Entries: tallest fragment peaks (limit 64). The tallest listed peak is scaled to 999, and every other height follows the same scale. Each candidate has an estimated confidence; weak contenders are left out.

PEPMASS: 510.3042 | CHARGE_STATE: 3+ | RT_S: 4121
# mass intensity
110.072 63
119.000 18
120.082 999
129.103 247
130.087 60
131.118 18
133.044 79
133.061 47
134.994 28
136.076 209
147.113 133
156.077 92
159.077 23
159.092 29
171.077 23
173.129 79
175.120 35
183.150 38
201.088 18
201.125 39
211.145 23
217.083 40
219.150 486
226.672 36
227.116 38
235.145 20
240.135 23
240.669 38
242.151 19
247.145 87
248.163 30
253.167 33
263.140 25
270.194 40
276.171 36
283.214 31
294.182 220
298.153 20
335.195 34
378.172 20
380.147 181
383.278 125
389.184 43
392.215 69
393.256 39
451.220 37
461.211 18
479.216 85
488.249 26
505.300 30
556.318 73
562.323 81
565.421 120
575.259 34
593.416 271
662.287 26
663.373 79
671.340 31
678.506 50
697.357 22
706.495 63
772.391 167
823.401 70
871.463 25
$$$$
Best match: LRIPIIC(cam)TGLGSTK
Match confidence: confident
Alternatives: none in contention
Chemical formula: C67H121N19O19S | Calculated monoisotopic mass: 1527.8807 Da | Precursor mass error: +6.6 ppm | Cleavages seen: 12 of 13 | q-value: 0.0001 | Observed mass: 1527.891 Da | Order not fixed by the main ion series: L1-R2
Matched peaks: 129.103: y1-H2O | 130.087: y1-NH3 | 133.044: imm C(cam) | 147.113: y1 | 240.669: b4^2 | 248.163: y2 | 253.167: b2-NH3 | 270.194: b2 | 335.195: y3 | 383.278: b3 | 392.215: y4 | 505.300: y5 | 562.323: y6 | 565.421: a5 | 593.416: b5 | 663.373: y7 | 678.506: a6 | 706.495: b6 | 823.401: y8
Probably co-isolated: FVTDYVFK [z=2] - 247.145: b2 | 294.182: y2 | 556.318: y4 | 671.340: y5 | 772.391: y6 | 871.463: y7

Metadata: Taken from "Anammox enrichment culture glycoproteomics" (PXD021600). Species in the dataset: Candidatus Kuenenia stuttgartensis and Candidatus Brocadia sapporoensis. The sample: material: enrichment culture biomass. Enzyme used for proteolysis: trypsin. Fragmentation: HCD; instrument: Q Exactive.